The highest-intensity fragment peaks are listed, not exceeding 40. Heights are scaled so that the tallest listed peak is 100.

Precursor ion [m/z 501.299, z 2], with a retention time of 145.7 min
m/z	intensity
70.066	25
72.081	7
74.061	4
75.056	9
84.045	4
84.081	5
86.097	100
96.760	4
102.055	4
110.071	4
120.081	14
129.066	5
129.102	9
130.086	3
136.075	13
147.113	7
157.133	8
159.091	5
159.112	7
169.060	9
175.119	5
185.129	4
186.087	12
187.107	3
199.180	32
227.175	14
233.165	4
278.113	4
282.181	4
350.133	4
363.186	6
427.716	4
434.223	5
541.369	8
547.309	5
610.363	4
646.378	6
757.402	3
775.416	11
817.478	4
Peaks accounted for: 72.081 is imm V; 84.045 is imm E-H2O; 84.081 is imm K-NH3; 86.097 is imm L/I; 102.055 is imm E; 129.102 is y(1)-H2O; 130.086 is y(1)-NH3; 147.113 is y(1); 157.133 is internal IA-CO; 185.129 is internal IA; 199.180 is a(2); 227.175 is b(2); 363.186 is y(3); 434.223 is y(4); 547.309 is y(5); 646.378 is y(6); 757.402 is y(7)-H2O; 775.416 is y(7)
Hits:
1. LLEVIASEK | almost certain, 99%
Modifications: none
Molecular formula: C45H80N10O15
Intensity explained: 60%
Cleavages seen: 6 of 8
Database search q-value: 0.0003
Observed mass: 1000.583 Da

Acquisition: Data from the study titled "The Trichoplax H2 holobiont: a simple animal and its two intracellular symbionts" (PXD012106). The sample was sourced from Trichoplax sp. H2. Conditions of this sample: material: whole animals. Proteins were proteolysed with trypsin. Measured on Q Exactive (HCD).